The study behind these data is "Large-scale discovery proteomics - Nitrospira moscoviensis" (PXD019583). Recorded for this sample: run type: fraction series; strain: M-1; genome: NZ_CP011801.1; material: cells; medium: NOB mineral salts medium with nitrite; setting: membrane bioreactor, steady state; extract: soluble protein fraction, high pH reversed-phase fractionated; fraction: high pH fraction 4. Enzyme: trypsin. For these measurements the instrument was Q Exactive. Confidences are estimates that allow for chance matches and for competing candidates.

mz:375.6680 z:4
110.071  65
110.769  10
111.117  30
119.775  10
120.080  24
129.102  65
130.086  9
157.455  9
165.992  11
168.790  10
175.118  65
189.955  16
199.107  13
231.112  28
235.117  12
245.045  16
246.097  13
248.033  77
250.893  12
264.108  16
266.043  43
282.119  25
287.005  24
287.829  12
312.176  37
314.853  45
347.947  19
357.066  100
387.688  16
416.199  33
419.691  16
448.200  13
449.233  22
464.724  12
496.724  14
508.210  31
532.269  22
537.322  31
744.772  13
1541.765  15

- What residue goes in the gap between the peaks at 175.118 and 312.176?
  The spacing of 137.058 matches histidine (H), whose residue mass is 137.059.

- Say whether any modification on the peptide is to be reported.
  Yes, list oxidation on M11.

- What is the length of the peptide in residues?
  It has 14 residues.

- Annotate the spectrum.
  175.118 → y1 +R
312.176 → y2 +H
449.233 → y3 +H
419.691 → y7++
448.200 → y8++ +G
496.724 → y9++ +P
282.119 → b3 +GSH
508.210 → b5 +PE
532.269 → y4-CH4SO
387.688 → y7-CH4SO++
416.199 → y8-CH4SO++
464.724 → y9-CH4SO++
264.108 → b3-H2O
110.071 → H immonium

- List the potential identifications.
  GSHPEPGGGQM(+15.99)HHR (99%)

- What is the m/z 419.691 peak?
  Peak at m/z 419.691, assigned y7++: the last 7 residues (GGQMHHR), charge 2+.